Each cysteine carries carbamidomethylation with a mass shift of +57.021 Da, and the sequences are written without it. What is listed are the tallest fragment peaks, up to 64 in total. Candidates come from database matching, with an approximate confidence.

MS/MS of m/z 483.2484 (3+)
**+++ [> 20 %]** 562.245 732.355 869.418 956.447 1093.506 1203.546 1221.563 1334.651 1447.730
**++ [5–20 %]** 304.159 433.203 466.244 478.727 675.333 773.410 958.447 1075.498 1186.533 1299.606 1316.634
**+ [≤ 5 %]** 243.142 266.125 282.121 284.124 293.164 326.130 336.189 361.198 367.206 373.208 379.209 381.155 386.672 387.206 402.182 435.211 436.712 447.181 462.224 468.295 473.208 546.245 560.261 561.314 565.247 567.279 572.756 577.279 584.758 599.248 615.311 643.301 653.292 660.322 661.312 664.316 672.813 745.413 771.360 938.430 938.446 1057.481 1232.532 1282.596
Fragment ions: 266.125 -> int. QH, 282.121 -> int. SHG, 304.159 -> y2, 379.209 -> int. LQH, 387.206 -> b7++, 433.203 -> y3, 435.211 -> y7++, 466.244 -> int. LQHS, 478.727 -> y8++, 561.314 -> b5-H2O, 562.245 -> y4, 675.333 -> y5, 732.355 -> y6, 745.413 -> a7, 773.410 -> b7, 869.418 -> y7, 938.430 -> y8-H2O, 956.447 -> y8, 1075.498 -> y9-H2O, 1093.506 -> y9, 1203.546 -> y10-H2O, 1221.563 -> y10, 1316.634 -> y11-H2O, 1334.651 -> y11, 1447.730 -> precursor
Assignment: ILQHSHGIEEER
Assignment confidence: confident, 99%
Close rivals: -
Modified residues: none
Formula: C61H98N20O21
Precursor mass error: +1.3 ppm
Explained intensity: 82%
Neutral mass: 1446.723 Da

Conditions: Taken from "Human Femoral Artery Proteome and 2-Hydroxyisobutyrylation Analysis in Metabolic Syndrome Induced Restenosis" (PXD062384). The biological material was derived from Homo sapiens. The digest was prepared with trypsin. The data come from timsTOF Pro. Note that fragments of known charge are reported as if singly charged.